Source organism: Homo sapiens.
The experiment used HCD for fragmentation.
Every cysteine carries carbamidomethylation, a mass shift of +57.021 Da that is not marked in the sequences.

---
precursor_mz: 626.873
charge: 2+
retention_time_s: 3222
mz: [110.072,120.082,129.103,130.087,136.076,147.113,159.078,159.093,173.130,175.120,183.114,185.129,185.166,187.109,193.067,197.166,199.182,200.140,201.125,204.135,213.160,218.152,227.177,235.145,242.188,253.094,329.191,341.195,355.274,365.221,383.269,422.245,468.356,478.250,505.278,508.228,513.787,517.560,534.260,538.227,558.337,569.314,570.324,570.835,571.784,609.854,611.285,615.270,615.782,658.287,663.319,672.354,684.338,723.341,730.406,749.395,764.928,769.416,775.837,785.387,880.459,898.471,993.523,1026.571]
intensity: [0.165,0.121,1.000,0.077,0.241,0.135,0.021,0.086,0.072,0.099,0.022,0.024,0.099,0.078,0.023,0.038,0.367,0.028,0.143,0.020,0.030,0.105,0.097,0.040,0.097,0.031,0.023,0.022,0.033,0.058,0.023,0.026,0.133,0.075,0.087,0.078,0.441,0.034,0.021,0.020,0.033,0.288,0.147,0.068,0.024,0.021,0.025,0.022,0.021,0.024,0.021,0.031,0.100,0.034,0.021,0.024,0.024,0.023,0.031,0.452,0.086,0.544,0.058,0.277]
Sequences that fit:
#1 ILKLTDFGFAK (0.99)
Modifications: none
Calculated mass: 1251.7227 Da
Bond coverage: 10 of 10
Organism: Homo sapiens
Peak identities: 120.08 (imm F), 129.10 (y1-H2O), 130.09 (y1-NH3), 147.11 (y1), 199.18 (a2), 200.14 (y2-H2O), 201.13 (y2-NH3), 218.15 (y2), 227.18 (b2), 242.19 (LK internal), 355.27 (b3), 365.22 (y3), 422.25 (y4), 468.36 (b4), 505.28 (y9-NH3^2+), 513.79 (y9^2+), 569.31 (y5), 570.32 (y10^2+), 684.34 (y6), 785.39 (y7), 880.46 (y8-H2O), 898.47 (y8), 1026.57 (y9)